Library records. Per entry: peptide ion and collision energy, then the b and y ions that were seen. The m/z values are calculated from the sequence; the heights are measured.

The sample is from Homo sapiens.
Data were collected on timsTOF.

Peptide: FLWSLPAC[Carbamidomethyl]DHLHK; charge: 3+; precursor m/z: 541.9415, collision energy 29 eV
-----
440.708   98 (y7^2)
489.235   100 (y8^2)
534.315   62 (y4)
545.777   59 (y9^2)
589.293   37 (y10^2)
647.355   60 (b5)
649.342   73 (y5)
682.332   89 (y11^2)
809.372   62 (y6)
880.409   48 (y7)
977.462   86 (y8)
-----

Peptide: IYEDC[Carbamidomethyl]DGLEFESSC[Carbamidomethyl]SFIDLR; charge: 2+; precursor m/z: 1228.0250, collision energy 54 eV
-----
288.203   46 (y2)
403.230   64 (y3)
406.197   52 (b3)
516.314   45 (y4)
521.224   40 (b4)
663.382   7 (y5)
681.255   33 (b5)
750.414   34 (y6)
796.282   39 (b6)
853.303   38 (b7)
910.445   54 (y7)
966.387   67 (b8)
997.477   16 (y8)
1084.509   34 (y9)
1095.430   100 (b9)
1213.552   52 (y10)
1360.620   52 (y11)
1371.541   31 (b11)
-----

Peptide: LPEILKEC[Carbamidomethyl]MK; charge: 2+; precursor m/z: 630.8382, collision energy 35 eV
-----
438.184   68 (y3)
567.227   74 (y4)
694.450   66 (b6)
695.321   100 (y5)
808.406   45 (y6)
921.490   82 (y7)
983.523   35 (b8)
1050.532   23 (y8)
1114.563   68 (b9)
1147.585   54 (y9)
-----

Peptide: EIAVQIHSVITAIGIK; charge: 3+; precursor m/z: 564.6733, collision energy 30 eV
-----
317.218   64 (y3)
430.302   54 (y4)
501.340   39 (y5)
576.361   52 (y11^2)
602.387   56 (y6)
640.390   52 (y12^2)
688.401   28 (b13^2)
689.924   80 (y13^2)
715.471   36 (y7)
716.912   59 (b14^2)
725.443   100 (y14^2)
781.985   35 (y15^2)
814.540   30 (y8)
901.572   54 (y9)
1038.631   41 (y10)
1191.673   36 (b11)
-----

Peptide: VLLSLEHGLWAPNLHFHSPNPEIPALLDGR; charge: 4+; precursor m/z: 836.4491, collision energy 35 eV
-----
232.140   3 (y2)
326.244   5 (b3)
347.167   2 (y3)
371.216   37 (y7^2)
413.276   5 (b4)
427.758   4 (y8^2)
460.251   11 (y4)
526.360   2 (b5)
540.806   14 (y10^2)
573.336   11 (y5)
574.827   6 (b10^2)
610.345   3 (b11^2)
644.373   15 (y6)
646.354   6 (y12^2)
655.403   4 (b6)
658.872   4 (b12^2)
689.870   3 (y13^2)
715.893   3 (b13^2)
741.425   100 (y7)
772.435   2 (b14^2)
792.461   8 (b7)
831.934   1 (y15^2)
840.965   4 (b15^2)
849.483   1 (b8)
854.509   12 (y8)
900.463   2 (y16^2)
914.499   2 (b16^2)
957.005   4 (y17^2)
962.567   3 (b9)
983.028   3 (b17^2)
983.552   3 (y9)
1014.026   5 (y18^2)
1026.544   5 (b18^2)
1062.553   3 (y19^2)
1075.071   3 (b19^2)
1080.605   3 (y10)
1098.071   3 (y20^2)
1132.092   5 (b20^2)
1148.646   7 (b10)
1191.111   1 (y21^2)
1219.683   1 (b11)
1245.140   5 (b22^2)
1247.653   2 (y22^2)
1291.700   2 (y12)
1301.682   9 (b23^2)
1378.733   1 (y13)
1515.791   1 (y14)
-----

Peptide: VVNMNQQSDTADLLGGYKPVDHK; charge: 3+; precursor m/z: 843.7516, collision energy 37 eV
-----
284.172   100 (y2)
313.187   70 (b3)
399.199   80 (y3)
444.228   38 (b4)
558.270   78 (b5)
595.320   68 (y5)
671.362   71 (y12^2)
686.329   68 (b6)
757.404   38 (y14^2)
858.434   47 (y16^2)
922.463   75 (y17^2)
943.500   58 (y8)
986.492   58 (y18^2)
1000.521   33 (y9)
1043.514   59 (y19^2)
1109.034   82 (y20^2)
1166.055   39 (y21^2)
1341.716   34 (y12)
-----

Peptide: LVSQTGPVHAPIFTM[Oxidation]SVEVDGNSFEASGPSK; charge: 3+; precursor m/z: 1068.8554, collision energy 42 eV
-----
300.192   72 (b3)
331.198   54 (y3)
388.219   23 (y4)
428.250   100 (b4)
475.251   49 (y5)
529.298   70 (b5)
546.288   65 (y6)
586.320   38 (b6)
674.375   71 (b13^2)
675.331   36 (y7)
782.441   31 (b8)
822.399   95 (y8)
841.932   19 (b16^2)
878.888   66 (y17^2)
891.466   45 (b17^2)
909.431   50 (y9)
919.500   29 (b9)
955.988   59 (b18^2)
990.537   47 (b10)
1005.522   8 (b19^2)
1023.474   69 (y10)
1063.035   63 (b20^2)
1080.496   42 (y11)
1091.546   60 (b21^2)
1192.084   95 (b23^2)
1195.523   46 (y12)
1200.674   46 (b12)
1294.591   22 (y13)
1330.139   40 (b25^2)
1389.158   61 (y27^2)
1423.634   45 (y14)
1448.790   23 (b14)
-----

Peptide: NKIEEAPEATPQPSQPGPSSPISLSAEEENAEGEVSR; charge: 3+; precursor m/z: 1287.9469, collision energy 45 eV
-----
547.283   17 (y5)
810.897   100 (b15^2)
1083.532   47 (b10)
1121.527   85 (y22^2)
1128.561   70 (b22^2)
1172.077   97 (b23^2)
1277.599   52 (y25^2)
1308.643   50 (b12)
1390.155   79 (y27^2)
-----

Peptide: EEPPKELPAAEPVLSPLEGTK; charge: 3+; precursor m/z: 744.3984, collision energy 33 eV
-----
520.803   67 (y10^2)
547.309   46 (y5)
644.361   35 (y6)
694.359   49 (b13^2)
704.888   72 (y14^2)
731.393   74 (y7)
823.420   100 (b7)
844.477   61 (y8)
943.546   38 (y9)
991.509   18 (b9)
1040.599   15 (y10)
1191.589   25 (b11)
-----

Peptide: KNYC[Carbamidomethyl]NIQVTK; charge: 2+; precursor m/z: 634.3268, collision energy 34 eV
-----
243.145   22 (b2)
248.160   100 (y2)
347.229   26 (y3)
406.208   26 (b3)
475.287   49 (y4)
566.239   12 (b4)
588.372   24 (y5)
680.282   47 (b5)
702.414   32 (y6)
793.366   61 (b6)
862.445   80 (y7)
921.425   26 (b7)
1020.493   30 (b8)
1025.508   52 (y8)
1121.541   32 (b9)
1139.551   63 (y9)
-----

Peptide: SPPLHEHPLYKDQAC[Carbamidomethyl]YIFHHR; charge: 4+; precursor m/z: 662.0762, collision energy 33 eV
-----
282.145   50 (b3)
312.178   25 (y2)
449.237   29 (y3)
516.745   41 (y7^2)
532.288   21 (b5)
586.298   20 (b10^2)
596.305   27 (y4)
616.293   100 (y9^2)
650.346   31 (b11^2)
661.330   35 (b6)
673.807   18 (y10^2)
707.859   29 (b12^2)
709.389   4 (y5)
798.389   14 (b7)
819.386   32 (y12^2)
872.453   22 (y6)
875.928   29 (y13^2)
924.454   38 (y14^2)
968.954   33 (b16^2)
1008.526   21 (b9)
1032.483   16 (y7)
1057.505   24 (y16^2)
1103.520   21 (y8)
1231.579   15 (y9)
1346.606   9 (y10)
-----

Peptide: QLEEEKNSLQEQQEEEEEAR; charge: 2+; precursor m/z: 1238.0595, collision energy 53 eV
-----
757.373   73 (b6)
871.416   90 (b7)
1147.486   74 (y9)
1199.590   51 (b10)
1404.587   100 (y11)
1456.691   31 (b12)
-----

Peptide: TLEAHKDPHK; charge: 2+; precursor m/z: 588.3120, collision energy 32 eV
-----
215.139   47 (b2)
284.172   48 (y2)
344.182   47 (b3)
381.224   100 (y3)
415.219   27 (b4)
496.251   24 (y4)
552.278   47 (b5)
624.346   37 (y5)
680.373   53 (b6)
761.405   36 (y6)
795.400   42 (b7)
832.442   16 (y7)
892.452   42 (b8)
961.485   29 (y8)
1029.511   15 (b9)
-----